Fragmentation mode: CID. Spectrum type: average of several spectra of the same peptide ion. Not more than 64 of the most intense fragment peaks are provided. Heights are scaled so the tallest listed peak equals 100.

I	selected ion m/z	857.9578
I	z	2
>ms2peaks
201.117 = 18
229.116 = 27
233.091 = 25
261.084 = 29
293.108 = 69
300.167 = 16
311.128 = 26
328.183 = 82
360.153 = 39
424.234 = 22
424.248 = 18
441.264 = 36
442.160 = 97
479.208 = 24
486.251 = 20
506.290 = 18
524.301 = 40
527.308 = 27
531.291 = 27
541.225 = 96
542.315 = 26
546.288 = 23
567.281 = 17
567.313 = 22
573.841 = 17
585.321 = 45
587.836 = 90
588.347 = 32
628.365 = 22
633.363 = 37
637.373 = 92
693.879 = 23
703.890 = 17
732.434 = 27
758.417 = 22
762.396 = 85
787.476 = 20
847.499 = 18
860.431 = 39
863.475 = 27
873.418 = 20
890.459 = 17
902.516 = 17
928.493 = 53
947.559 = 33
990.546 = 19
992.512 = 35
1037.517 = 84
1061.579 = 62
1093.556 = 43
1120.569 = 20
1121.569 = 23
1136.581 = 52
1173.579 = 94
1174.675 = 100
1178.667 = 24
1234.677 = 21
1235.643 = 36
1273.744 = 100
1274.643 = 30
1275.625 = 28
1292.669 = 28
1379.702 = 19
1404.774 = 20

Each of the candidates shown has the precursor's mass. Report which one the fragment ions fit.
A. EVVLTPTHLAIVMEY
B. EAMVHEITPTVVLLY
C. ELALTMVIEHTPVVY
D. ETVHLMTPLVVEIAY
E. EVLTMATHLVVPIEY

A, that is, EVVLTPTHLAIVMEY. Matching the b and y ions to the spectrum gives 16 for A, 0 for B, 1 for C, 1 for D and 3 for E.

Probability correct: 98%
Fragment annotation: {"b12+": 1273.744, "b11+": 1174.675, "y3+": 442.160, "y4+": 541.225, "y10+": 1173.579, "b12++": 637.373, "b11++": 587.836, "b3+": 328.183, "y2-H2O+": 293.108, "b10+": 1061.579, "b5-H2O+": 524.301, "internal VME": 360.153, "internal PTHLAI": 633.363, "b4+": 441.264, "b11++ isotope": 588.347, "y11+": 1274.643, "internal ME": 261.084, "y11+ isotope": 1275.625, "b10++": 531.291, "b2+": 229.116, "b5+": 542.315, "internal ME-CO": 233.091, "b13-H2O++": 693.879, "b12-H2O++": 628.365, "b14-H2O++": 758.417, "b13+": 1404.774, "b9+": 990.546, "a2+": 201.117}